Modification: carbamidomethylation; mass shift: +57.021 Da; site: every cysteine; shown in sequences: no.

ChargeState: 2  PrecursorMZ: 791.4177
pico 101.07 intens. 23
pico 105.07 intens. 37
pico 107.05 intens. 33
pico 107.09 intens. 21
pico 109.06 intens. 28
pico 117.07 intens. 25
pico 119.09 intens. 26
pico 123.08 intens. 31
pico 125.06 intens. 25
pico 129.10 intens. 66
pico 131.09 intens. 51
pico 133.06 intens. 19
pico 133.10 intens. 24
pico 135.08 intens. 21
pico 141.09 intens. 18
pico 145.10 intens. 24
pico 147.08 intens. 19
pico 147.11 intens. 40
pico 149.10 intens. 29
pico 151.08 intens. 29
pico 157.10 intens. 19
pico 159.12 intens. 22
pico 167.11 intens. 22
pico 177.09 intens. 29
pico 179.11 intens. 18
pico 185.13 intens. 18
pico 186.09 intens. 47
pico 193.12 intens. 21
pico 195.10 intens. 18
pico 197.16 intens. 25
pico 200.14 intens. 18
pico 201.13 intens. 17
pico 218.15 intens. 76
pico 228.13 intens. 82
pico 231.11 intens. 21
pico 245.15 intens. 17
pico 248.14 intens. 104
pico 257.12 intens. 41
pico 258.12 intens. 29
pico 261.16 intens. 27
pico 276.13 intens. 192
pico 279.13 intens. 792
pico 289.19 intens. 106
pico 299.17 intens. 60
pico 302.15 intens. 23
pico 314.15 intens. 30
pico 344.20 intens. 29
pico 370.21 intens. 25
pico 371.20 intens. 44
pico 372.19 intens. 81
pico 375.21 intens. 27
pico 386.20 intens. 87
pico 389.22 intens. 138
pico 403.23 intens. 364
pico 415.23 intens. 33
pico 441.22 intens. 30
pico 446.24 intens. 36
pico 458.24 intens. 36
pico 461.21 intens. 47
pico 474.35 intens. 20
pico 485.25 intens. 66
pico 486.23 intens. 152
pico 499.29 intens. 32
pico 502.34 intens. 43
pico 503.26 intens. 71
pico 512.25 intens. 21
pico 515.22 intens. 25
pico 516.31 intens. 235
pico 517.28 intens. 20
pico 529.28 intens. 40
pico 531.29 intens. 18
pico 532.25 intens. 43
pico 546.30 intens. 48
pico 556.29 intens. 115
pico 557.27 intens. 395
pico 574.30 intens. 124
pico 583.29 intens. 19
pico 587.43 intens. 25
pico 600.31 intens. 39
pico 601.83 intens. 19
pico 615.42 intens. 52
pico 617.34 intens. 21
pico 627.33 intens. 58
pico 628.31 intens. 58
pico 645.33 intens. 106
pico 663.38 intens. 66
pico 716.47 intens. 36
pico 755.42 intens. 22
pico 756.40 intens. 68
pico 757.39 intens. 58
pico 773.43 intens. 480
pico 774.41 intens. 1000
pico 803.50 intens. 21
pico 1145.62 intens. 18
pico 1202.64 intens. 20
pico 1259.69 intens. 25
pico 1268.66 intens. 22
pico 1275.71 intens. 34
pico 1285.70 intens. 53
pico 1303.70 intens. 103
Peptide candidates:
1) KLFILTSNNNGTPY (confidence 99%)
Chemical formula: C72H112N18O22
Precursor error: +0.6 ppm
Intensity explained: 17%
Source protein: Small ribosomal subunit protein mS42 (RSM26, P47141)
Residues: 162-175
Organism: Saccharomyces cerevisiae
Termini: one end was not made by the enzyme
Order taken from the database: K1-I4, P13-Y14
Fragment assignments: y2 +PY 279.13; b4 502.34; b5 +L 615.42; b6 +T 716.47; b7 +S 803.50; b10 +NNN 1145.62; b11 +G 1202.64; b11++ 601.83; b12 +T 1303.70; b12-H2O 1285.70; a5 587.43; a12 1275.71

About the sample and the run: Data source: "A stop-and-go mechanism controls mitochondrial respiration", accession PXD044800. Biological source: Saccharomyces cerevisiae. Recorded for this sample: material: mitochondria. The proteins underwent trypsin digestion. Tandem mass spectra were obtained on Orbitrap Exploris 480.